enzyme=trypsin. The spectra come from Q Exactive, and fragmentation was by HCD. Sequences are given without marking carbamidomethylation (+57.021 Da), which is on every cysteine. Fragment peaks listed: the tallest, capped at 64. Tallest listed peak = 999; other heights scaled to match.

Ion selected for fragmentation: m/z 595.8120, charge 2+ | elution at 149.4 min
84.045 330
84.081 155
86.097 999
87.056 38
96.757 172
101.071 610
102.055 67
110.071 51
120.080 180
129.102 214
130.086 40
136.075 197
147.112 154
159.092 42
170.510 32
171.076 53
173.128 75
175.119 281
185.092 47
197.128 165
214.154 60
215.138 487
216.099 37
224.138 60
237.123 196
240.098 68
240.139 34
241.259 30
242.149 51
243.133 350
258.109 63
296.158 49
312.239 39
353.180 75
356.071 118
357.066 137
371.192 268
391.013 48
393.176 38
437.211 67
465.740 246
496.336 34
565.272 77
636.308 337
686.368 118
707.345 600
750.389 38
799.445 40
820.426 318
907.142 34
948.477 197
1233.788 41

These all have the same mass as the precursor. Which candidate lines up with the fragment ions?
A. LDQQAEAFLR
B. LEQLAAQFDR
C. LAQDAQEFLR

B, which is LEQLAAQFDR. The number of matched b and y ions is 1 for A, 8 for B and 1 for C.

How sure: 0.99
Peak labels:
ion	m/z
imm E-H2O	84.045
imm L/I	86.097
imm Q	101.071
imm E	102.055
imm F	120.080
y1	175.119
int. QL-CO	214.154
a2	215.138
int. EQ-H2O	240.098
int. QL	242.149
b2	243.133
int. EQ	258.109
b3-H2O	353.180
b3	371.192
y3	437.211
y8-H2O++	465.740
y4	565.272
y5	636.308
y6	707.345
y7	820.426